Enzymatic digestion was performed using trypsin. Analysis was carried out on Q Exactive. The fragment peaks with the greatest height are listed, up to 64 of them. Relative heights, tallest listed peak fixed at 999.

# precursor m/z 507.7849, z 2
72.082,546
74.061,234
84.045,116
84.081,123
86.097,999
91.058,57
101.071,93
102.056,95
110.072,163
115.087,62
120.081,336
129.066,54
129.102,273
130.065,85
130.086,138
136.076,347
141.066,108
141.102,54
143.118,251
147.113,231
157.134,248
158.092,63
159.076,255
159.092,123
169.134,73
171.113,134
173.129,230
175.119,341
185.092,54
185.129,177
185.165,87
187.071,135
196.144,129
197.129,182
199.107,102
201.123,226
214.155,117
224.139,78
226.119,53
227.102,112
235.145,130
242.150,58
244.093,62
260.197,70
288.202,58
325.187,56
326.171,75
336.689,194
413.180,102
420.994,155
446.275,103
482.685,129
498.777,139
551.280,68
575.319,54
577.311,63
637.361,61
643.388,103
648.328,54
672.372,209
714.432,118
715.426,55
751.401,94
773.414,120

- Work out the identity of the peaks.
  147.113 y1 +K | 260.197 y2 +L | 446.275 y3 +W | 575.319 y4 +E | 672.372 y5 +P | 336.689 y5^2+ | 773.414 y6 +T | 242.150 b2 +QL | 129.102 y1-H2O | 130.086 y1-NH3 | 224.139 b2-H2O | 325.187 b3-H2O | 326.171 b3-NH3 | 551.280 b5-H2O | 101.071 a1 | 214.155 a2 | 498.777 prec-H2O^2+ | 413.180 int(PEW) | 74.061 imm T | 84.045 imm E-H2O | 84.081 imm K-NH3 | 86.097 imm L/I | 102.056 imm E | 159.092 imm W

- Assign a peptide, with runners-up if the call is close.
  QLTPEWLK - 99%

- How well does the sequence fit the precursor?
  Compared with the calculated m/z (507.7846), the error amounts to +0.7 ppm.